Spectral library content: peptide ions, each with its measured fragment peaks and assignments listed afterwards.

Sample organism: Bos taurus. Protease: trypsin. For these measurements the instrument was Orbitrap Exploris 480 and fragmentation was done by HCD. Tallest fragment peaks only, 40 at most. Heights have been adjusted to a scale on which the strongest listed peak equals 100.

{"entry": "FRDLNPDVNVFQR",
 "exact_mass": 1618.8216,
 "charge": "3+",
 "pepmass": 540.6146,
 "mz": [110.07, 113.07, 120.08, 129.10, 130.09, 131.08, 136.08, 141.10, 147.11, 169.10, 175.12, 185.09, 186.12, 213.09, 214.12, 248.16, 286.15, 303.18, 419.20, 446.26, 450.25, 532.29, 549.31, 618.34, 629.30, 635.32, 646.33, 663.36, 674.32, 680.36, 745.40, 762.43, 803.41, 858.41, 877.45, 913.41, 950.50, 957.48, 984.45, 1071.52],
 "intensity": [20, 11, 42, 14, 7, 10, 10, 10, 9, 9, 25, 7, 8, 49, 7, 6, 8, 9, 11, 9, 46, 16, 26, 8, 15, 7, 100, 62, 8, 7, 6, 29, 8, 56, 11, 7, 7, 7, 6, 9],
 "ion": ["", "", "immonium F", "", "", "", "", "", "", "", "y1", "internal-PD-CO", "internal-VN-CO", "internal-PD", "internal-VN", "", "y2-NH3", "y2", "b3", "", "y3", "b4", "y4", "a5", "b5-NH3", "", "b5", "y5", "", "", "y6-NH3", "y6", "", "b7", "y7", "", "", "b8", "", "b9"]}
Est. probability: 0.99

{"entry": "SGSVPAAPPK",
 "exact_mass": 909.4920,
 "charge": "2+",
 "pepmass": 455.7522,
 "mz": [110.07, 120.08, 129.10, 130.09, 136.08, 141.10, 145.06, 147.11, 156.08, 159.11, 169.10, 175.12, 214.08, 217.06, 226.12, 232.09, 244.17, 245.06, 262.14, 285.16, 290.68, 313.15, 341.22, 349.17, 364.10, 392.13, 412.25, 420.21, 463.16, 463.20, 491.19, 497.28, 534.24, 561.28, 562.23, 580.34, 631.25, 649.26, 764.29, 782.30],
 "intensity": [26, 40, 100, 48, 15, 14, 12, 53, 16, 7, 9, 8, 21, 13, 10, 17, 13, 20, 17, 10, 16, 8, 54, 9, 20, 9, 9, 11, 12, 8, 22, 7, 7, 7, 27, 47, 13, 15, 39, 7],
 "ion": ["", "", "y1-H2O", "y1-NH3", "", "", "b2", "y1", "", "", "", "", "b3-H2O", "", "", "b3", "y2", "", "", "", "y6²⁺", "b4-H2O", "y3", "", "", "", "y4", "", "", "", "", "", "", "", "", "y6", "", "", "", ""]}
Est. probability: 0.99

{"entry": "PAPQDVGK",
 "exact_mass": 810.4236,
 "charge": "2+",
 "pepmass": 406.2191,
 "mz": [110.07, 115.09, 120.08, 129.10, 130.09, 136.08, 141.10, 147.11, 169.10, 173.13, 175.12, 186.12, 187.11, 193.10, 198.12, 204.13, 226.12, 244.09, 263.14, 303.20, 322.17, 341.15, 412.18, 412.22, 418.23, 440.21, 483.26, 497.23, 509.24, 511.25, 515.25, 528.28, 529.26, 546.29, 564.27, 608.30, 625.33, 635.30, 643.34, 714.38],
 "intensity": [5, 10, 10, 19, 10, 13, 100, 15, 39, 7, 4, 5, 17, 3, 4, 19, 16, 4, 5, 20, 32, 50, 7, 12, 20, 21, 4, 5, 4, 4, 4, 4, 9, 11, 5, 5, 4, 7, 74, 20],
 "ion": ["", "", "", "y1-H2O", "y1-NH3", "", "a2", "y1", "b2", "", "", "y2-H2O", "y2-NH3", "", "internal-PQ-CO", "y2", "internal-PQ", "internal-QD", "", "y3", "y6²⁺", "internal-PQD", "internal-APQD", "", "y4", "internal-PQDV", "", "internal-PQDVG", "b5", "", "", "y5-H2O", "y5-NH3", "y5", "", "b6", "y6-H2O", "", "y6", "y7"]}
Est. probability: 0.99

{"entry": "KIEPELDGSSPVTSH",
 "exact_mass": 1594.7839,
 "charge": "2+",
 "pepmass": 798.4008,
 "mz": [110.07, 120.08, 129.10, 136.08, 156.08, 175.12, 195.11, 197.16, 213.12, 225.10, 227.10, 243.11, 256.13, 325.22, 329.15, 338.13, 340.19, 344.16, 353.22, 371.23, 382.21, 453.25, 486.29, 540.28, 552.31, 613.29, 614.39, 627.31, 628.33, 754.37, 771.36, 886.39, 999.47, 1038.51, 1056.52, 1207.56, 1225.57, 1252.64, 1336.60, 1354.60],
 "intensity": [54, 10, 88, 14, 100, 12, 13, 10, 29, 17, 21, 53, 13, 15, 16, 17, 14, 42, 32, 44, 10, 19, 44, 45, 14, 16, 20, 17, 10, 12, 35, 26, 14, 11, 21, 10, 70, 13, 10, 12],
 "ion": ["immonium H", "", "", "", "y1", "", "", "", "", "y2-H2O", "internal-EP", "y2", "", "", "internal-GSSP", "", "internal-IEP", "y3", "b3-H2O", "b3", "", "", "", "y5", "", "y12²⁺", "", "y6", "", "", "y8", "y9", "y10", "b10-H2O", "b10", "y12-H2O", "y12", "b12", "y13-H2O", "y13"]}
Est. probability: 0.99